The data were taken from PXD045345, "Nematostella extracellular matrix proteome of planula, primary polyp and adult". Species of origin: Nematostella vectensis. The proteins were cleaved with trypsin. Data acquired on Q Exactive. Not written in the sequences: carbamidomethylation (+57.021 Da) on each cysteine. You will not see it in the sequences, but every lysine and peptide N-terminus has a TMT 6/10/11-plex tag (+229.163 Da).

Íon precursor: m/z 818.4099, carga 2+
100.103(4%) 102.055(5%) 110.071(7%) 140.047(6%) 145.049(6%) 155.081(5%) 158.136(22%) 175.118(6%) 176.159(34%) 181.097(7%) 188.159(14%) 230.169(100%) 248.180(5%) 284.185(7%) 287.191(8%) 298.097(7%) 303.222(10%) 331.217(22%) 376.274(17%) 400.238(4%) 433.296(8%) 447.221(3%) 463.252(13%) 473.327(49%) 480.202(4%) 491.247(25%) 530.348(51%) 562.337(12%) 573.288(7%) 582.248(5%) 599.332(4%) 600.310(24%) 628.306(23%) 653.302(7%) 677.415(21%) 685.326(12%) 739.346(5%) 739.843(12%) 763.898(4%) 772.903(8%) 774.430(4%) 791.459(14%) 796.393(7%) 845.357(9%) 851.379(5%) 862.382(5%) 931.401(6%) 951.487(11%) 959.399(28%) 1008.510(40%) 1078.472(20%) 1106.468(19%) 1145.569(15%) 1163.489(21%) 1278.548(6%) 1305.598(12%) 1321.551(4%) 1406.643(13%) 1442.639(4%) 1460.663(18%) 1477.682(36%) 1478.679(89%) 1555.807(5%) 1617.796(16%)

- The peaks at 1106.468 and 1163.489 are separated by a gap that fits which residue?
  The gap equals 57.021 and corresponds to glycine (G), which has a residue mass of 57.021.

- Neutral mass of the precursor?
  Result 1634.805 Da; calc: (m/z − 1.00728) × 2.

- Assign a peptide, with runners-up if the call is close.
  TCHGCNFGPK, 99%

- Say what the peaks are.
  H immonium 110.071 | int(GP) 155.081 | whole tag 230.169 | int(CH) 298.097 | a1 303.222 | b1 331.217 | y1 376.274 | a2 463.252 | y2 473.327 | b6++ 480.202 | b2 491.247 | y3 530.348 | y8++ 573.288 | b8++ 582.248 | a3 600.310 | b3 628.306 | y9++ 653.302 | y4 677.415 | b4 685.326 | y5-NH3 774.430 | y5 791.459 | b5 845.357 | a6 931.401 | y6 951.487 | b6 959.399 | y7 1008.510 | a7 1078.472 | b7 1106.468 | y8 1145.569 | b8 1163.489 | y9 1305.598

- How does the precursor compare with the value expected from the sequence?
  m/z (calc) = 818.4104; error = -0.7 ppm.

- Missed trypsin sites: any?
  No.

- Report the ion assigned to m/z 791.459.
  Ion y5 is the peak at m/z 791.459: the last 5 residues (NFGPK), charge 1+.